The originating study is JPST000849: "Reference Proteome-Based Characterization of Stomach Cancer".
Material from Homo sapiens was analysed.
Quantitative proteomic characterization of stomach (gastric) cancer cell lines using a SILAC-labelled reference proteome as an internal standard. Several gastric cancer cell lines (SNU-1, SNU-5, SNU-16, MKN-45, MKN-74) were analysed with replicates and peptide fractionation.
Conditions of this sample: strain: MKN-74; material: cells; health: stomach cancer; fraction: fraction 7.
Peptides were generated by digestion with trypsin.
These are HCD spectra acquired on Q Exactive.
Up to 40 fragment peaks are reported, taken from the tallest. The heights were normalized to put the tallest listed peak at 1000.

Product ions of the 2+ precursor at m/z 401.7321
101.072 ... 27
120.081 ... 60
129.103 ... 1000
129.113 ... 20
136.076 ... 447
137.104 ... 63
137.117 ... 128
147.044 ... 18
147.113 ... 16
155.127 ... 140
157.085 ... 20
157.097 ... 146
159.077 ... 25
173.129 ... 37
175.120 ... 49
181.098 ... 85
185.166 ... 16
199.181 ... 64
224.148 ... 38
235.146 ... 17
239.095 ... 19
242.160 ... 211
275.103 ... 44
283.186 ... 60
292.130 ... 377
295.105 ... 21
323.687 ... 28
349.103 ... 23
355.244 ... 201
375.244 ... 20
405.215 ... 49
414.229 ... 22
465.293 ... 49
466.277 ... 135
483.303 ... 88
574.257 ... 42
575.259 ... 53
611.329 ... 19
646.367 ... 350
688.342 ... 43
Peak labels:
y1+ +K(+8.01): 155.127
y2+ +S: 242.160
y3+ +I: 355.244
y4+ +Q: 483.303
y5+ +Y: 646.367
y5++: 323.687
b2+ +GV: 157.097
y1-H2O+: 137.117
y2-H2O+: 224.148
y4-H2O+: 465.293
y4-NH3+: 466.277
a2+: 129.103
int. YQ: 292.130
int. YQI: 405.215
imm(Q): 101.072
imm(Y): 136.076
What it could be:
1. GVYQISK(+8.01)	confident, 99%
Modifications: a heavy SILAC label on K7
Elemental formula: C30[13C]6H59N7[15N]2O11
Calculated monoisotopic mass: 801.4476 Da
Precursor error: +2.5 ppm
Share of listed intensity explained: 80%
Cleavages seen: 5 of 6
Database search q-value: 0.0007
Species: Homo sapiens
Measured neutral mass: 801.450 Da